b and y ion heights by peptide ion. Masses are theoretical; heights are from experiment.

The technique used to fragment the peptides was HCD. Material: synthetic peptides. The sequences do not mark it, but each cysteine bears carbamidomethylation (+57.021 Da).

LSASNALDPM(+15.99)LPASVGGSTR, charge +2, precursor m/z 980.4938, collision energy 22
477.242 166 y5+
544.273 100 b6+
594.806 33 y12++
657.357 100 b7+
663.342 67 y7+
772.384 533 b8+
801.401 33 y16++
831.432 466 y9+
844.917 67 y17++
880.436 33 y18++
944.516 67 y10+
1016.472 33 b10+
1129.556 200 b11+
1188.604 999 y12+
1303.631 400 y13+
1416.715 166 y14+
1483.746 67 b15+
1487.752 67 y15+

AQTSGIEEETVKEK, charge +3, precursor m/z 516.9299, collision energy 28
147.113 30 y1+
200.103 260 b2+
276.155 30 y2+
301.151 40 b3+
302.687 20 y5++
367.208 10 y6++
404.250 60 y3+
431.729 20 y7++
496.251 70 y8++
503.319 40 y4+
552.793 40 y9++
581.304 190 y10++
604.366 70 y5+
624.820 310 y11++
675.343 999 y12++
733.409 70 y6+
739.373 20 y13++
862.452 100 y7+
991.494 170 y8+
1104.578 10 y9+
1161.600 50 y10+

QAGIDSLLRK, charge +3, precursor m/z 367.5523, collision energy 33
147.113 150 y1+
200.103 40 b2+
208.653 40 y3++
257.124 30 b3+
265.195 100 y4++
303.214 180 y2+
308.711 190 y5++
366.224 230 y6++
416.298 999 y3+
422.766 50 y7++
451.277 120 y8++
477.772 20 b9++
486.795 20 y9++
529.382 390 y4+
616.414 559 y5+
731.441 899 y6+
844.525 20 y7+
901.547 10 y8+